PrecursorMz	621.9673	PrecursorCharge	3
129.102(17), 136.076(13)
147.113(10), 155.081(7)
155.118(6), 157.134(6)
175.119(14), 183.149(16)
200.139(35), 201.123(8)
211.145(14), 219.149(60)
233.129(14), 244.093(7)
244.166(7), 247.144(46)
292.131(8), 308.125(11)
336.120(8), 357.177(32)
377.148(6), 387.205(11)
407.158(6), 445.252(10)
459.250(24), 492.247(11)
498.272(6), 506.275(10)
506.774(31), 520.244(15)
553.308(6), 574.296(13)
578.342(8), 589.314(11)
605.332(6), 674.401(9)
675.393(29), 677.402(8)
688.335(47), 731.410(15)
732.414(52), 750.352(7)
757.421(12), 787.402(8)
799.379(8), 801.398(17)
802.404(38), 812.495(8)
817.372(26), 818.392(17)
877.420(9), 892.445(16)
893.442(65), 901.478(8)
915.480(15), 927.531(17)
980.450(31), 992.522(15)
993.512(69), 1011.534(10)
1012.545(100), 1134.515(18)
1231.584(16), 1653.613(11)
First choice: LAD[+57.0215]YIPGPYENEQAAR
P(correct): 35%
Not ruled out: [+57.0215]-LADYIPGPYENEQAAR 35%; something else 30%
Annotation (best match):
136.076	imm. Y
157.134	a2
175.119	y1
357.177	b3
407.158	int(AD[+57.0215]Y)
445.252	y4
492.247	a4
520.244	b4
574.296	y5
688.335	y6
787.402	b7
799.379	y7-H2O
817.372	y7
980.450	y8
1134.515	y10
1231.584	y11

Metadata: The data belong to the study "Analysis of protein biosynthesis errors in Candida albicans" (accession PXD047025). The biological source of the sample is Candida albicans. The study develops mass spectrometry and bioinformatics pipelines to detect low-level amino acid misincorporation across the Candida albicans proteome. It compares a wild-type strain with an engineered strain that misincorporates leucine at high levels at CUG codons. Each lysate was split into 8 gel fractions, and the fractions were reinjected using exclusion lists. The sample: strain: T0; genotype: wild type; material: cells; medium: YPD; time: exponential phase (OD 1.0-1.5). Proteolytic enzyme: trypsin. Measurements were performed with Q Exactive as the instrument.